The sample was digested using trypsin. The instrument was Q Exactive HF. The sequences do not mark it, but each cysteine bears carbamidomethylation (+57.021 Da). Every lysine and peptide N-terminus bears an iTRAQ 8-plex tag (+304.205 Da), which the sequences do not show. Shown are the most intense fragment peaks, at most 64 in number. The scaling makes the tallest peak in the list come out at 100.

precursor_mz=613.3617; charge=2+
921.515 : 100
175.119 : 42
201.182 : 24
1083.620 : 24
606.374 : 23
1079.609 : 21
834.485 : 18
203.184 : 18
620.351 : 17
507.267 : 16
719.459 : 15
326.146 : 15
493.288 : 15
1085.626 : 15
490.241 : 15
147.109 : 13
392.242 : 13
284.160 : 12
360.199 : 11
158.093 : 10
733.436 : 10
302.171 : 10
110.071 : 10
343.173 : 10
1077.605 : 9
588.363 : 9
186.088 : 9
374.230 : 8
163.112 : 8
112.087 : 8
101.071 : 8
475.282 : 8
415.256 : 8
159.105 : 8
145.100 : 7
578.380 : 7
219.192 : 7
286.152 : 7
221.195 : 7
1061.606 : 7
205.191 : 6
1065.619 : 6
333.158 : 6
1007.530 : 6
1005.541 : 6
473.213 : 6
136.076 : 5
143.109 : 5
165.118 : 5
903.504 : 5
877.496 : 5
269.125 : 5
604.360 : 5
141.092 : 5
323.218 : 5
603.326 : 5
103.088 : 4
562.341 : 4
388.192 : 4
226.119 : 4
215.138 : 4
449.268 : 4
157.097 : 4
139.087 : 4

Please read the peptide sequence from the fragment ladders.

The neutral mass of the precursor (m/z 613.3617, 2+) is 1224.709 Da.

y-ion series, C-terminus onward, starting at 19.018 (water plus a proton):
y1 175.119: +156.101 = R
y3 360.199: +185.080 = perhaps A + N, or G + Q (order unknown)
y4 507.267: +147.068 = F
y5 620.351: +113.084 = L/I
y6 733.436: +113.085 = L/I
y7 834.485: +101.049 = T
Taking the last y ion from MH+ leaves 391.23 = S with the terminal +304.21

b series (read from the N-terminus; start 1.007, a proton):
b1 392.242: +391.235 = S with the terminal +304.21
b2 493.288: +101.046 = T
b3 606.374: +113.086 = L/I
b4 719.459: +113.085 = L/I

Partial sequence: STLLF<185.080>R. Each L may be isoleucine.

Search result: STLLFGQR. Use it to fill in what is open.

Gap 185.080 -> GQ (185.080)
The peptide's calculated mass is 1224.713 Da.

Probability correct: 99%
Annotated peaks: 101.071 (Imm-Q) | 112.087 (Imm-R-NH3) | 158.093 (y1-NH3) | 175.119 (y1) | 286.152 (y2-NH3) | 333.158 (int FGQ) | 343.173 (y3-NH3) | 360.199 (y3) | 392.242 (b1) | 475.282 (b2-H2O) | 490.241 (y4-NH3) | 493.288 (b2) | 507.267 (y4) | 578.380 (a3) | 588.363 (b3-H2O) | 603.326 (y5-NH3) | 604.360 (p-H2O 2+) | 606.374 (b3) | 620.351 (y5) | 719.459 (b4) | 733.436 (y6) | 834.485 (y7)